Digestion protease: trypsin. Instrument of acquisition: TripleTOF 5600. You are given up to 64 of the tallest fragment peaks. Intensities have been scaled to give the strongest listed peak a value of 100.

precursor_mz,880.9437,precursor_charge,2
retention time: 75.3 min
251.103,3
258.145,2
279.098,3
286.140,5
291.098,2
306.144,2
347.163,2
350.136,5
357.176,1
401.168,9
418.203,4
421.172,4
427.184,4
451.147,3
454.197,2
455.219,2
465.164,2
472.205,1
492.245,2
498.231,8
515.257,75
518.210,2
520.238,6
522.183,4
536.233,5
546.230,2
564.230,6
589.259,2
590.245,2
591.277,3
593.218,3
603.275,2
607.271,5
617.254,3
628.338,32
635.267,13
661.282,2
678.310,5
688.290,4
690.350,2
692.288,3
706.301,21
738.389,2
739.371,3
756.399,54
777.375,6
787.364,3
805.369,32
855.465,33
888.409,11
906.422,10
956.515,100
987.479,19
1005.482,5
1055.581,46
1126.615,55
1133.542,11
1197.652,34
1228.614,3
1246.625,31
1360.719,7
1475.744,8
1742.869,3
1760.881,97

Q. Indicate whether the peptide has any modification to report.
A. The answer is no.

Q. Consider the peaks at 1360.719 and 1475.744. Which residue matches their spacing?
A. The two peaks differ by 115.025; this matches aspartate (D), residue mass 115.027.

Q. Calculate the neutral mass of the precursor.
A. The value is 1759.873 Da, the product of (m/z − 1.00728) and 2.

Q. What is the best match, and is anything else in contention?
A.
1. DGIDYAAVTVQLPGGER - 99%

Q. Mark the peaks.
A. y4 418.203, y5 515.257, y6 628.338, y7 756.399, y8 855.465, y9 956.515, y10 1055.581, y11 1126.615, y12 1197.652, y13 1360.719, y14 1475.744, b3 286.140, b4 401.168, b5 564.230, b6 635.267, b7 706.301, b8 805.369, b9 906.422, b10 1005.482, b11 1133.542, b12 1246.625, y5-NH3 498.231, y7-NH3 739.371, b6-H2O 617.254, b7-H2O 688.290, b8-H2O 787.364, b9-H2O 888.409, b10-H2O 987.479, b12-H2O 1228.614, a3 258.145, a5 536.233, a6 607.271, a7 678.310, a8 777.375, p 1760.881, internal DY-CO 251.103, internal DY 279.098, internal YAA 306.144, internal DYA 350.136, internal DYAA 421.172

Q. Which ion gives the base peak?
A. That peak, m/z 956.515, is y9: the last 9 residues (TVQLPGGER), charge 1+.

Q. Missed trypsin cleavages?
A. None present.

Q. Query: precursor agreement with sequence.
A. The error is -0.7 ppm, given a calculated m/z of 880.9443.